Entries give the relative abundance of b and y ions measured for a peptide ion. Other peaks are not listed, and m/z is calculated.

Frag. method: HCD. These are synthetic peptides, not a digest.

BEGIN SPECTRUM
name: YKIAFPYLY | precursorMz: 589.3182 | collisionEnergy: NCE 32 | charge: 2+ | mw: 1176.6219
mass;height (%);label
182.081;100;y1+
292.166;16;b2+
295.165;49;y2+
312.181;2;b5++
360.708;18;b6++
405.250;8;b3+
458.229;3;y3+
476.287;13;b4+
555.281;30;y4+
623.355;46;b5+
702.350;13;y5+
720.408;30;b6+
883.471;98;b7+
996.555;23;b8+
1014.566;2;y8+
END SPECTRUM

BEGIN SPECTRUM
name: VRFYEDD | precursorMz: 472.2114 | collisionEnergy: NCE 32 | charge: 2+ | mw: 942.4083
mass;height (%);label
134.045;100;y1+
249.072;67;y2+
256.177;31;b2+
378.114;2;y3+
403.245;17;b3+
566.309;43;b4+
695.351;38;b5+
810.378;16;b6+
END SPECTRUM

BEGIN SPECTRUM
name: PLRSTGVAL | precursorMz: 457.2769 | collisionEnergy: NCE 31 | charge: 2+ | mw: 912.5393
mass;height (%);label
132.102;56;y1+
203.139;42;y2+
211.144;2;b2+
306.677;12;b6++
356.211;10;b7++
367.245;5;b3+
391.730;5;b8++
454.277;2;b4+
555.325;2;b5+
612.346;76;b6+
703.410;6;y7+
711.415;100;b7+
782.452;54;b8+
816.494;5;y8+
END SPECTRUM

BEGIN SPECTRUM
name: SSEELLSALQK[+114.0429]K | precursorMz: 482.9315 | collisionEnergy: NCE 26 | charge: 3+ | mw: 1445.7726
mass;height (%);label
147.113;8;y1+
175.071;43;b2+
259.158;4;y3++
304.114;6;b3+
315.700;27;y4++
351.219;13;y5++
389.251;29;y2+
394.735;34;y6++
433.157;23;b4+
451.277;23;y7++
507.819;18;y8++
517.309;80;y3+
546.241;47;b5+
572.340;18;y9++
630.393;74;y4+
636.862;51;y10++
659.325;16;b6+
680.378;23;y11++
701.430;51;y5+
746.357;9;b7+
788.462;100;y6+
817.394;10;b8+
901.547;20;y7+
930.478;2;b9+
1014.631;7;y8+
END SPECTRUM

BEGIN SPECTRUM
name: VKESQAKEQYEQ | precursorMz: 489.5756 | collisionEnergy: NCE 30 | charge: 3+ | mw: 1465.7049
mass;height (%);label
147.076;100;y1+
228.171;13;b2+
276.119;5;y2+
357.213;7;b3+
450.743;3;b8++
514.772;24;b9++
572.304;7;b5+
596.304;21;b10++
643.341;13;b6+
660.825;14;b11++
771.436;4;b7+
895.416;2;y7+
900.479;2;b8+
1028.537;5;b9+
END SPECTRUM

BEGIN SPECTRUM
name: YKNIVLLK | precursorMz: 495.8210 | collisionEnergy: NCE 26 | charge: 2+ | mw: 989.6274
mass;height (%);label
147.113;71;y1+
260.197;39;y2+
373.281;30;y3+
406.208;24;b3+
414.289;7;y7++
472.349;20;y4+
519.293;17;b4+
585.433;100;y5+
618.361;18;b5+
731.445;40;b6+
827.571;27;y7+
844.529;43;b7+
END SPECTRUM

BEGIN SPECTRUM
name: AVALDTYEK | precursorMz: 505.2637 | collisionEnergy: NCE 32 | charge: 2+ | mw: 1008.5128
mass;height (%);label
147.113;4;y1+
171.113;64;b2+
242.150;17;b3+
276.155;10;y2+
439.219;12;y3+
540.266;19;y4+
655.293;29;y5+
768.377;25;y6+
839.415;100;y7+
938.483;2;y8+
END SPECTRUM

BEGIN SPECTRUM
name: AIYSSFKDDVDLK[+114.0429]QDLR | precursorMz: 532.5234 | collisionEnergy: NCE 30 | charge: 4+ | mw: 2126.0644
mass;height (%);label
175.119;17;y1+
185.128;40;b2+
266.148;1;y4++
288.203;100;y2+
348.192;3;b3+
387.217;24;y5++
403.230;26;y3+
443.759;28;y6++
501.272;10;y7++
531.289;89;y4+
550.807;6;y8++
564.957;3;y13+++
575.621;2;b14+++
593.967;10;y14+++
648.322;33;y15+++
665.833;2;y10++
729.881;11;y11++
773.426;39;y5+
803.415;9;y12++
846.931;26;y13++
862.928;1;b14++
886.510;13;y6+
890.447;35;y14++
920.442;2;b15++
971.979;4;y15++
1001.537;12;y7+
1100.606;2;y8+
1215.633;1;y9+
1330.660;4;y10+
END SPECTRUM

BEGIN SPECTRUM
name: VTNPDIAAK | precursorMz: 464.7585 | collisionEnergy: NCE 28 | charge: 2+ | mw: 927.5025
mass;height (%);label
147.113;6;y1+
201.123;52;b2+
218.150;7;y2+
289.187;15;y3+
307.679;21;y6++
315.166;4;b3+
364.701;12;y7++
402.271;17;y4+
412.219;3;b4+
415.224;4;y8++
517.298;8;y5+
614.351;100;y6+
711.367;5;b7+
728.394;77;y7+
829.441;35;y8+
END SPECTRUM

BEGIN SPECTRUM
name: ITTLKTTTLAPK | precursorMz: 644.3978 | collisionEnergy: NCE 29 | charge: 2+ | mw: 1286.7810
mass;height (%);label
147.113;6;y1+
215.139;17;b2+
244.166;100;y2+
315.203;15;y3+
316.187;10;b3+
428.287;2;y4+
429.271;6;b4+
430.266;8;y8++
430.758;1;b8++
486.808;6;y9++
487.300;2;b9++
529.334;3;y5+
537.332;50;y10++
557.366;4;b5+
587.856;44;y11++
630.382;10;y6+
658.413;5;b6+
731.430;40;y7+
759.461;3;b7+
859.525;36;y8+
860.509;12;b8+
972.609;13;y9+
973.593;11;b9+
1044.630;23;b10+
1073.656;24;y10+
1174.704;4;y11+
END SPECTRUM

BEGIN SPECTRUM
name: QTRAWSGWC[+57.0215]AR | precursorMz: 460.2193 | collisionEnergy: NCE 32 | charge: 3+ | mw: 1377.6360
mass;height (%);label
175.119;22;y1+
203.597;3;y3++
229.130;3;b4++
246.156;19;y2+
296.637;5;y4++
365.685;1;b6++
386.215;4;b3+
406.187;100;y3+
457.252;9;b4+
575.272;11;y9++
592.266;43;y4+
625.796;26;y10++
643.331;8;b5+
649.287;65;y5+
730.363;3;b6+
736.320;39;y6+
787.385;15;b7+
922.399;3;y7+
993.436;3;y8+
END SPECTRUM

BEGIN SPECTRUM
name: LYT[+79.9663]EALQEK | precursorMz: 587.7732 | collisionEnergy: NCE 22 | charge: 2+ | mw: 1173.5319
mass;height (%);label
276.155;19;y2+
277.155;64;b2+
404.214;21;y3+
458.169;23;b3+
517.298;27;y4+
531.231;28;y8++
658.248;13;b5+
717.378;35;y6+
771.332;5;b6+
898.392;100;y7+
899.391;36;b7+
1028.434;5;b8+
1061.455;23;y8+
END SPECTRUM